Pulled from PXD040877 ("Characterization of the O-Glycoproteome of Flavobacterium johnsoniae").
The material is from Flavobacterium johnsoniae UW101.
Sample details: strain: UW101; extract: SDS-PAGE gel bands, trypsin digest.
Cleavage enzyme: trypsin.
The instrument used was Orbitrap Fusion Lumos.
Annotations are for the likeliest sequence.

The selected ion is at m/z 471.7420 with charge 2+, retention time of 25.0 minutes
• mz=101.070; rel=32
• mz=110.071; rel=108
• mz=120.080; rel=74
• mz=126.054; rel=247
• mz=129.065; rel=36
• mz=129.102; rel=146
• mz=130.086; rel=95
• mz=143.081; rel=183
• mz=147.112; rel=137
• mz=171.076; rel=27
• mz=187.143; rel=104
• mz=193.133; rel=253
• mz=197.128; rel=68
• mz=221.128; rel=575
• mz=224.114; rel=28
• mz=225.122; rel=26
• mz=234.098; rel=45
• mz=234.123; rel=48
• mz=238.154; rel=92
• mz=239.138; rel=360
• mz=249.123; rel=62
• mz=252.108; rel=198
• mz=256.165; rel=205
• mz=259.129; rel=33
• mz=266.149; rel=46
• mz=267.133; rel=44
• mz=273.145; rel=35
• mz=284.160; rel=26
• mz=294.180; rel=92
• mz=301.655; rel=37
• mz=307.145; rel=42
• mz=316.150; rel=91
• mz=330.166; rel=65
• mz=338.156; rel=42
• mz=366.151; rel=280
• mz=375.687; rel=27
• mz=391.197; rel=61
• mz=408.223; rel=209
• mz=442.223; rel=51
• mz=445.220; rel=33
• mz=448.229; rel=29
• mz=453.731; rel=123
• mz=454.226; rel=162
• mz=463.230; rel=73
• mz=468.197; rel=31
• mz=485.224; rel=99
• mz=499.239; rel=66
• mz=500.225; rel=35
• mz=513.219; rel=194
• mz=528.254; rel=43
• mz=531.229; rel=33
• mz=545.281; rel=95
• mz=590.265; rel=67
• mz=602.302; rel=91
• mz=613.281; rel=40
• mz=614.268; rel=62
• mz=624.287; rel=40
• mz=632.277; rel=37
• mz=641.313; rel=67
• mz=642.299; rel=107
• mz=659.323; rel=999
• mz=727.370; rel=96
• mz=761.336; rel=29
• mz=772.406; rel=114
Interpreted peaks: y1 +K at 147.112 | y2 +F at 294.180 | y3 +N at 408.223 | y4 +H at 545.281 | y4++ at 273.145 | y5 +G at 602.302 | y5++ at 301.655 | y6 +G at 659.323 | y6++ at 330.166 | y7 +L at 772.406 | b1 +[Acetyl]-Q at 171.076 | b2 +L at 284.160 | y1-H2O at 129.102 | y1-NH3 at 130.086 | y3-NH3 at 391.197 | y4-NH3 at 528.254 | y6-NH3 at 642.299 | b2-H2O at 266.149 | b2-NH3 at 267.133 | b5-H2O++ at 259.129 | b6-NH3 at 632.277 | b6-H2O++ at 316.150 | a1 at 143.081 | a2 at 256.165 | prec-NH3++ at 463.230 | int(HN-CO) at 224.114 | int(HN) at 252.108 | int(GGHN) at 366.151 | Imm-Q at 101.070 | Imm-H at 110.071 | Imm-F at 120.080
Sequence: [Acetyl]-QLGGHNFK
Estimated confidence: good, 85%
Runners-up: n/a
Modified residues: acetylation on the N-terminus | Elemental formula: C42H63N13O12 | Monoisotopic mass: 941.4719 Da | Error: -2.6 ppm | Matched intensity: 54% | Cleavages seen: 7 of 7 | Source protein: SusC-like TonB-dependent receptor (Fjoh_4814, A5FAF5) | Order not shown by the fragments: none